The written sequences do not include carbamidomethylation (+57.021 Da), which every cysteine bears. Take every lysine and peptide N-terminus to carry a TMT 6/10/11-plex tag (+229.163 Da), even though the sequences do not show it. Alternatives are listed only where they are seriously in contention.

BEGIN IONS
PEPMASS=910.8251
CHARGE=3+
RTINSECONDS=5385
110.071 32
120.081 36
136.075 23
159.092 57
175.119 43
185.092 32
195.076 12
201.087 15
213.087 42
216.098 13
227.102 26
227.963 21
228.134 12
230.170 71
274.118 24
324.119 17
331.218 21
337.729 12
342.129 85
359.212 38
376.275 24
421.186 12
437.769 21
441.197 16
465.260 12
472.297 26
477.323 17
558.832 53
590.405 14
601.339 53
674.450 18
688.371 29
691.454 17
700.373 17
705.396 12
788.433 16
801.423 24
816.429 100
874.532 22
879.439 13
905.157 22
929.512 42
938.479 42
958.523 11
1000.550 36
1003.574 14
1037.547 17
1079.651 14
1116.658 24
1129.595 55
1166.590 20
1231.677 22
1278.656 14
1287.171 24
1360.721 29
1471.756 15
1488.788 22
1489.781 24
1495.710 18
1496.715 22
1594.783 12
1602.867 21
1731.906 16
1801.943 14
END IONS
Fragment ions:
ion	m/z
y1+	175.119
y4+	674.450
y4++	337.729
y6+	874.532
y6++	437.769
y7+	1003.574
y8+	1116.658
y8++	558.832
y9+	1231.677
y10+	1360.721
y11+	1488.788
y14+	1801.943
b1+	359.212
b2+	472.297
b3+	601.339
b4+	688.371
b5+	816.429
b6+	929.512
b7+	1000.550
b8+	1129.595
y11-NH3+	1471.756
a1+	331.218
a5+	788.433
int. AE	201.087
int. SQ	216.098
cleaved tag	230.170
y11+ M+1	1489.781
First choice: ELESQLAEIQEDLEAEKAAR
Confidence: 99%
Not ruled out: none
PTMs: only the fixed ones; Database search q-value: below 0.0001

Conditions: The material is from Drosophila melanogaster. The study asks how the Cul4-DDB1 substrate receptor BRWD3 controls H3K4 methylation in Drosophila. Anti-HA immunoprecipitates from embryos expressing BRWD3-HA and from Oregon-R control embryos (three biological replicates each) were TMT-labelled, pooled and analysed together to find BRWD3 interactors. Sample conditions: material: embryos; time: 18-24 h after egg laying; extract: anti-HA immunoprecipitation; mixed conditions: BRWD3-HA IP and Oregon-R control IP, 3 replicates each. Proteolysis was carried out with trypsin. Instrument = Orbitrap Fusion; fragmentation = HCD.